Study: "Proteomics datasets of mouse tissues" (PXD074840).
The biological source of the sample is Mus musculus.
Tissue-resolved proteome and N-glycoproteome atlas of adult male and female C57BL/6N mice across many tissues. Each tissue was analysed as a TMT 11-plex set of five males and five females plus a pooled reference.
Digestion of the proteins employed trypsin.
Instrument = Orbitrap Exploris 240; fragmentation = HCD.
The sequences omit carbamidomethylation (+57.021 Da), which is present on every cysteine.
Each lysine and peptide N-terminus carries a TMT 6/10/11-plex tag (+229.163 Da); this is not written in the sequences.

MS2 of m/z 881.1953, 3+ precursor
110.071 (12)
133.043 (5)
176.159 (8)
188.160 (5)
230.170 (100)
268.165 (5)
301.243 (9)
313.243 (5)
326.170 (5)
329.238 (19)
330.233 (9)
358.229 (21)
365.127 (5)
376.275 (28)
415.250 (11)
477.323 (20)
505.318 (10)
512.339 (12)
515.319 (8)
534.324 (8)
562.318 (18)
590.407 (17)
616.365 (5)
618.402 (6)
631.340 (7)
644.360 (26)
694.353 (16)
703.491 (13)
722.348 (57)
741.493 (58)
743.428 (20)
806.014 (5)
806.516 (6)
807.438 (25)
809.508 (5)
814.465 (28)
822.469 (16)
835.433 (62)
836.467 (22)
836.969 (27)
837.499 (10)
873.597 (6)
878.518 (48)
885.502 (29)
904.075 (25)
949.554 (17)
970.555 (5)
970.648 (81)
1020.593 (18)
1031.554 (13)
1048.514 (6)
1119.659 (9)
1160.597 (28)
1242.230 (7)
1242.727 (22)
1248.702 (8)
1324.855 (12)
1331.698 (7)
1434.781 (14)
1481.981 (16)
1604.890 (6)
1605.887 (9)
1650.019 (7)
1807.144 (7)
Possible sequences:
  QGFCIPVEPGKPGLLLTK, very strong
Precursor mass error: -0.2 ppm | Cleavages seen: 13 of 17 | Measured neutral mass: 2640.564 Da
Fragment matches: {"376.275": "y1", "477.323": "y2", "590.407": "y3", "703.491": "y4", "873.597": "y6", "970.648": "y7", "1481.981": "y10", "741.493": "y10²⁺", "806.014": "y11²⁺", "1807.144": "y13", "904.075": "y13²⁺", "358.229": "b1", "415.250": "b2", "562.318": "b3", "722.348": "b4", "835.433": "b5", "1031.554": "b7", "1160.597": "b8", "836.467": "b11²⁺", "330.233": "a1", "534.324": "a3", "694.353": "a4", "807.438": "a5", "268.165": "internal PGL", "326.170": "internal PVE", "365.127": "internal GFC", "512.339": "internal PGK", "837.499": "internal PVEPGK", "133.043": "Imm-C(cam)", "230.170": "whole tag", "806.516": "y11²⁺+i", "836.969": "b11²⁺+i"}